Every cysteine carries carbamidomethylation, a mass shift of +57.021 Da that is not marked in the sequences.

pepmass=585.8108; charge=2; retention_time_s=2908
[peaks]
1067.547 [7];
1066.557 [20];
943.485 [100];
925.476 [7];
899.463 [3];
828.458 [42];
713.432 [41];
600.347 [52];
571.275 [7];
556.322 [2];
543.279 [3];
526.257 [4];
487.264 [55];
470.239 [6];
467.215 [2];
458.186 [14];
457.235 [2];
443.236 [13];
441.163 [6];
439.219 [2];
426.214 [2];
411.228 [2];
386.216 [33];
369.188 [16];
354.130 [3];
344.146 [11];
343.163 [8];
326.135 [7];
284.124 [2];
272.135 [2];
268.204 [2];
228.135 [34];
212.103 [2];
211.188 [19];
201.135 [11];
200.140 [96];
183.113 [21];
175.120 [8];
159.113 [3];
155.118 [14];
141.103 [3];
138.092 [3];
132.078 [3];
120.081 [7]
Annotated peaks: 943.485 = y8; 200.140 = a2; 487.264 = y4; 600.347 = y5; 828.458 = y7; 713.432 = y6; 228.135 = b2; 386.216 = y3; 369.188 = y3-NH3; 458.186 = b4; 344.146 = LDD internal; 343.163 = b3; 175.120 = y1; 571.275 = b5; 925.476 = y8-H2O; 326.135 = b3-NH3; 470.239 = y4-NH3; 441.163 = b4-NH3; 543.279 = a5; 212.103 = PN internal; 272.135 = y2-NH3
Peptide matches:
  NLDDLITPNR 99%
Modified residues: none; Formula: C49H83N15O18; Theoretical neutral mass: 1169.6041 Da; Precursor mass error: +2.6 ppm; Explained intensity: 78%; Protein: NADH-quinone oxidoreductase subunit D (nuoD, Q57DU8); Protein positions: 186-195; Protein's organism: Brucella abortus; Residues the ladder does not order: N1-L2, P8-N9

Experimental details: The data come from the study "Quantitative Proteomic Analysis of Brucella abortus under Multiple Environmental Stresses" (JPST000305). Sample source (organism): Brucella abortus. Sample conditions: strain: 104-M; material: cells. Enzyme used for proteolysis: trypsin. Analysis was carried out on Q Exactive.